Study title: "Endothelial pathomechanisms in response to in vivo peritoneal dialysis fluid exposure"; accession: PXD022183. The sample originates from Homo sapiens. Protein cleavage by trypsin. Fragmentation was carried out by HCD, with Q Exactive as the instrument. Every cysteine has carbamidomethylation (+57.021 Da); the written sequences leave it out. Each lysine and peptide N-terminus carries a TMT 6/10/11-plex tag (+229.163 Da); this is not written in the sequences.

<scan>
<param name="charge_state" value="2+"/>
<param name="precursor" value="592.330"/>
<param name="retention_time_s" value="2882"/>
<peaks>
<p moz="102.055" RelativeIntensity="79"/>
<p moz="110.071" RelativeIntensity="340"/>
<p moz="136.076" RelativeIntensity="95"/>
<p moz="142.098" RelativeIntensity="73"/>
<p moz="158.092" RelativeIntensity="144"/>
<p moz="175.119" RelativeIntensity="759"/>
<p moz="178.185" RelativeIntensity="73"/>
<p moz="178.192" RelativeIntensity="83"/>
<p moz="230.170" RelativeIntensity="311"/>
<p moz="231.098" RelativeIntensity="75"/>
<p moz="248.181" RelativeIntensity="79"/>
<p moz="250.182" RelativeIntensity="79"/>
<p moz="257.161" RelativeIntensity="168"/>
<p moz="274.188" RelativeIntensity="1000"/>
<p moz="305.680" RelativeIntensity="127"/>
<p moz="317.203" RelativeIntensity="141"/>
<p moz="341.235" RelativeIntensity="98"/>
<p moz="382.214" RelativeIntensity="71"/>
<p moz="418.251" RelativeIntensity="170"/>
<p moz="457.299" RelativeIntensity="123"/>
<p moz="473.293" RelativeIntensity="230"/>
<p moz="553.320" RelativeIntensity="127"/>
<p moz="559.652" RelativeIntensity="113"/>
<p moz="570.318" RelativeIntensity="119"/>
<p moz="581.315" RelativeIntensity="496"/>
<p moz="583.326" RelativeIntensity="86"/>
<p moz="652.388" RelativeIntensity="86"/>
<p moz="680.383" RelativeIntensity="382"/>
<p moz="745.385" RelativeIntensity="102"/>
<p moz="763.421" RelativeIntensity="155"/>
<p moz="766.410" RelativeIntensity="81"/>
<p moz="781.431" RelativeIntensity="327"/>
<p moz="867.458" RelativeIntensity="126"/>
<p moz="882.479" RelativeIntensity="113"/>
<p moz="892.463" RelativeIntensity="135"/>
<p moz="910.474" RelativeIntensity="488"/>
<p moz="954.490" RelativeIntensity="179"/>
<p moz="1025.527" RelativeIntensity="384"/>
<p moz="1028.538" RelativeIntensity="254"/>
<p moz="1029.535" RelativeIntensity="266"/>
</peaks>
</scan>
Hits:
1. STYVTEVR	99%
Calculated mass: 1182.6447 Da; Matched intensity: 66%; Cleavages seen: 7 of 7; Protein match: Kinectin (KTN1, Q86UP2); Residues: 1221-1228; Taxon: Homo sapiens
Labelled peaks: y1 (175.119); y2 (274.188); y6 (766.410); y7 (867.458); b1 (317.203); b2 (418.251); b3 (581.315); b4 (680.383); b5 (781.431); b6 (910.474); y1-NH3 (158.092); y2-NH3 (257.161); b5-H2O (763.421); b6-H2O (892.463); a3 (553.320); a4 (652.388); a6 (882.479); precursor-H2O++ (583.326); int(TE) (231.098); imm E (102.055); imm Y (136.076); whole tag (230.170)